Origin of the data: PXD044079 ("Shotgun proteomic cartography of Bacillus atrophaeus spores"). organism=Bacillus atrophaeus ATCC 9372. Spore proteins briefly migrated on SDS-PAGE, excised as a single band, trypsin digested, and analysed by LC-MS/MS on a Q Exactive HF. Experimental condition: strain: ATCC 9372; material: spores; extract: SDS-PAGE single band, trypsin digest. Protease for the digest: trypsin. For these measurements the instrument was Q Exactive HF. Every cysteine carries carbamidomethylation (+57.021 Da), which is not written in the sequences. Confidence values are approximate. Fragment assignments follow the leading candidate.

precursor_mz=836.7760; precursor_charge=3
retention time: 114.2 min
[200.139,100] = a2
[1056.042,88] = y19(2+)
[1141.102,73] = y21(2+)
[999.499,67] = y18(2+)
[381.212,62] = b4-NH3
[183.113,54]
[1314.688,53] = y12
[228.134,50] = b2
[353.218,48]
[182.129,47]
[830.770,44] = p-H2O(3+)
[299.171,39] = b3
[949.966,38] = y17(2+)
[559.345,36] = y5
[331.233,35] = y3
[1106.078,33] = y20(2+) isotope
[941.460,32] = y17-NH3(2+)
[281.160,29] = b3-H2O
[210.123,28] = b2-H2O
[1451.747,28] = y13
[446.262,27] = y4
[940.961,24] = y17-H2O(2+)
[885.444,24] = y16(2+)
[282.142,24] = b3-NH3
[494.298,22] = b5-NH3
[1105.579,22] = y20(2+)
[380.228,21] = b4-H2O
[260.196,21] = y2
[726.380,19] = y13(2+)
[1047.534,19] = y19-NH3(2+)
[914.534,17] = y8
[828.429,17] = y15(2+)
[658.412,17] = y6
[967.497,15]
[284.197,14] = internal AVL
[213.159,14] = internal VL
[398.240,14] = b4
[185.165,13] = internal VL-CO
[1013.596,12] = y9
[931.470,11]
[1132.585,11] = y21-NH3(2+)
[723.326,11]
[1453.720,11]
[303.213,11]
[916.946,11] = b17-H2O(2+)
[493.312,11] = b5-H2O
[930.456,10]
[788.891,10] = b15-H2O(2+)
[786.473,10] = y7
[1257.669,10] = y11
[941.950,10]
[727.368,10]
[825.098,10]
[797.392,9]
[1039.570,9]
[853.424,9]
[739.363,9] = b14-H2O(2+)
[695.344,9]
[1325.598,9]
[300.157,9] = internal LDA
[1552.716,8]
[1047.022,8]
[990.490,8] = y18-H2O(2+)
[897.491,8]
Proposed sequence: QVAVLVENGFHGDEVQQVLDALK (secure)
PTMs: none; Elemental formula: C111H178N30O36; Precursor mass error: +1.7 ppm; Matched intensity: 80%; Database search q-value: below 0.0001; From protein: Catalase (BATR1942_17545, A0ABM5M350); Taxon: Bacillus atrophaeus; Measured neutral mass: 2507.306 Da